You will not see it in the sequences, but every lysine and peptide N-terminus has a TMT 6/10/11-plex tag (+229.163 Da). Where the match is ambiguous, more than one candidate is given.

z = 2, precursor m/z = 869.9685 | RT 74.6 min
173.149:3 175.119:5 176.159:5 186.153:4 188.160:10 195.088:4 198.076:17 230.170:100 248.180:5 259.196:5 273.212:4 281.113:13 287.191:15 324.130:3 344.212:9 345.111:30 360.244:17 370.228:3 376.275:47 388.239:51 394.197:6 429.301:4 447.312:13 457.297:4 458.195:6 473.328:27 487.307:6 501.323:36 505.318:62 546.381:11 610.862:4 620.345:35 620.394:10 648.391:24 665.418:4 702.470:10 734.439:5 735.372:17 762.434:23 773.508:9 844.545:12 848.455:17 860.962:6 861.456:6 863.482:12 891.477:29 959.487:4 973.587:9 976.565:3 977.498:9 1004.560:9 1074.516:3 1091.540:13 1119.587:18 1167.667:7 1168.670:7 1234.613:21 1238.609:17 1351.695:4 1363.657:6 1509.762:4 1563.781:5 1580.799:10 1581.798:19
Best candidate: GTIFNELDDEK
Probability correct: 99%
Modified residues: only the fixed ones | Formula: C71[13C]8H125N15[15N]2O26 | Calculated monoisotopic mass: 1737.9191 Da | Precursor error: +1.9 ppm | Matched intensity: 72% | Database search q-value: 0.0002 | Observed mass: 1737.922 Da | Order taken from the database: none
Assignments: 230.170 intact tag, 505.318 y2, 388.239 b2, 376.275 y1, 501.323 b3, 620.345 y3, 891.477 b6, 473.328 a3, 648.391 b4, 762.434 b5, 1234.613 b9, 1119.587 b8, 360.244 a2, 848.455 y5, 735.372 y4, 1238.609 y8, 287.191 b1, 1091.540 y7, 863.482 a6, 620.394 a4, 977.498 y6, 1004.560 b7, 861.456 precursor-17^2, 487.307 y2-18, 1363.657 b10, 860.962 precursor-18^2, 259.196 a1, 734.439 a5, 1351.695 y9, 959.487 y6-18, 1074.516 y7-17, 370.228 b2-18, 976.565 a7

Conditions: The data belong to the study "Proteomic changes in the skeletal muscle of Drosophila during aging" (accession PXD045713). Sample origin: Drosophila melanogaster. Conditions of this sample: run type: fraction series; strain: w1118; material: thorax (skeletal muscle), male; mixed conditions: age 1 week and 8 weeks; fraction: 11. Enzyme used for proteolysis: trypsin. Spectra were acquired by HCD fragmentation; the instrument was Orbitrap Fusion.